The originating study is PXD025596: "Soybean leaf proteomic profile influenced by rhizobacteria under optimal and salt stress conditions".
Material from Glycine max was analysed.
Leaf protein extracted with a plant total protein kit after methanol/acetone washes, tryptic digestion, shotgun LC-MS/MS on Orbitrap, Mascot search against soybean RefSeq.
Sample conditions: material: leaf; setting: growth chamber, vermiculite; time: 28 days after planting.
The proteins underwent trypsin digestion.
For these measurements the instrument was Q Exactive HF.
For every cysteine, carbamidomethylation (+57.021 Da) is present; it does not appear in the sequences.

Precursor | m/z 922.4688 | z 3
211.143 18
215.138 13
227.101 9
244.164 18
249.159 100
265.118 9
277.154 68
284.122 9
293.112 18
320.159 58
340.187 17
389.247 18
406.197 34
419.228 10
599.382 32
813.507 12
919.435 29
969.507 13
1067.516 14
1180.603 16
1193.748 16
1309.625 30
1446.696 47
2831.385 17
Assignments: int TI at 215.138, int PE at 227.101, a2+ at 249.159, int YE-CO at 265.118, b2+ at 277.154, int GPE at 284.122, int YE at 293.112, int PEI at 340.187, y3+ at 389.247, b3+ at 406.197, y9+ at 1067.516, y10+ at 1180.603, y11+ at 1309.625, y12+ at 1446.696
Proposed sequence: IYELGGPEIFTVHELADVMFDTIR [probable]
Molecular formula: C127H193N29O38S
Calculated monoisotopic mass: 2764.3782 Da
Mass error: +2.3 ppm
Bonds covered: 7 of 23
Order not fixed by the main ion series: I1-Y2, L4-V12, A16-D21, T22-R24